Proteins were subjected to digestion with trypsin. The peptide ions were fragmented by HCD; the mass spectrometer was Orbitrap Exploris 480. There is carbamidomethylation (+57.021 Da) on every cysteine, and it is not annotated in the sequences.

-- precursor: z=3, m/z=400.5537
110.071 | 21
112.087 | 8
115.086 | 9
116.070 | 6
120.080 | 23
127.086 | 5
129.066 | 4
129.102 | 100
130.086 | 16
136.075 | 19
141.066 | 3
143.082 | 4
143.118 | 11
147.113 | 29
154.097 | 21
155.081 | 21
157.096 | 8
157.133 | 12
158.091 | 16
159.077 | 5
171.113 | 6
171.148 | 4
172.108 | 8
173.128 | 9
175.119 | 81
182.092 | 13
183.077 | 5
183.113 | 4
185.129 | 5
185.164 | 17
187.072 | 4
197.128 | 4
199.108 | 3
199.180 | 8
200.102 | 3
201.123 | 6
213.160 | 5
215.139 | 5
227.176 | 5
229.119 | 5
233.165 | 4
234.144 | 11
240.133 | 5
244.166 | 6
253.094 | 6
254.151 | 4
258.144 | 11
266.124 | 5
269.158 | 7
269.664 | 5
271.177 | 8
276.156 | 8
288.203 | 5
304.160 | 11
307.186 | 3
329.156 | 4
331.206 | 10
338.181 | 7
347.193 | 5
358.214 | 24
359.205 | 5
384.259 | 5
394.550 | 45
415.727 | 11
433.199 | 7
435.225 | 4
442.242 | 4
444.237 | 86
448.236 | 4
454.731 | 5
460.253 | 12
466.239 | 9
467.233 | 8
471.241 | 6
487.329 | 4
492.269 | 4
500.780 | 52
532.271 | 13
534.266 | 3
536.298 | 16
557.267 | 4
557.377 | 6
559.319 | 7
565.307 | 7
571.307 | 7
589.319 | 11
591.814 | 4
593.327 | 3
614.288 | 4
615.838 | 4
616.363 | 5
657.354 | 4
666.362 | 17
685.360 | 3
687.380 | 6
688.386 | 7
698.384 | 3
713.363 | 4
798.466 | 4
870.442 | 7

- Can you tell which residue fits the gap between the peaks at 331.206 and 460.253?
  The peaks are 129.047 apart, matching glutamate (E) with residue mass 129.043.

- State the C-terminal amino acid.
  Arginine (R)

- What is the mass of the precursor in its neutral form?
  1198.639 Da, obtained as 3 × (m/z − 1.00728).

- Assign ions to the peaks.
  y1 at 175.119, y3 at 331.206, y4 at 460.253, y5 at 559.319, y6^2 at 358.214, y7^2 at 415.727, y8^2 at 444.237, y9^2 at 500.780, y10^2 at 536.298, b2 at 200.102, b8^2 at 435.225, y1-17 at 158.091, y4-18 at 442.242, y8-17 at 870.442, y9-17^2 at 492.269, b2-18 at 182.092, b2-17 at 183.077, b9-18^2 at 454.731, a2 at 172.108, parent-18^3 at 394.550, internal-GDR at 329.156, immonium R-17 at 112.087

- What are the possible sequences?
  QALGDRVEGVR
Probability correct: 0.99